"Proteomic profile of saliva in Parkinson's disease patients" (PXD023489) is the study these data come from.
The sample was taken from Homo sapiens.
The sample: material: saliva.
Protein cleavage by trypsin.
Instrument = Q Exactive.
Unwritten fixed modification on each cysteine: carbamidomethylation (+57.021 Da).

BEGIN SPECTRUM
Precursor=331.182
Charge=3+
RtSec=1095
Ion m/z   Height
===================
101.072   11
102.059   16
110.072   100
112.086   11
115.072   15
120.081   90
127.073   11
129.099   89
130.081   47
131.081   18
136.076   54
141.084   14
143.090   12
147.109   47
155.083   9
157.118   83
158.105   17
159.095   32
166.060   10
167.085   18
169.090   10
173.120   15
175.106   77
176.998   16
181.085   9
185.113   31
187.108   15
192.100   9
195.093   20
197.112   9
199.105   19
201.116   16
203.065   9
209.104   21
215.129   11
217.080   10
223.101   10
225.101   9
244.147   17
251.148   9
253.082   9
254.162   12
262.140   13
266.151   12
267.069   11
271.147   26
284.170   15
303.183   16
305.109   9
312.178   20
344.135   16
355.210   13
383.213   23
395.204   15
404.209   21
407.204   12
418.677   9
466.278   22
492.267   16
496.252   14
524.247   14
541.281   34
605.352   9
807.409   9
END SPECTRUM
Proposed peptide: ALSDLHAHK
Match probability: 0.85
Lower-ranked matches: other (0.15)
PTMs: none; Chemical formula: C43H70N14O13; Calculated monoisotopic mass: 990.5247 Da; Cleavages seen: 5 of 8; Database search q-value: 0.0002; Neutral mass: 990.524 Da; Cleavage: one end was not made by the enzyme
Peak assignments:
110.072,immonium H
284.170,y2+
303.183,y5++
355.210,y3+
395.204,y7-H2O++
404.209,y7++
492.267,y4+
605.352,y5+
807.409,y7+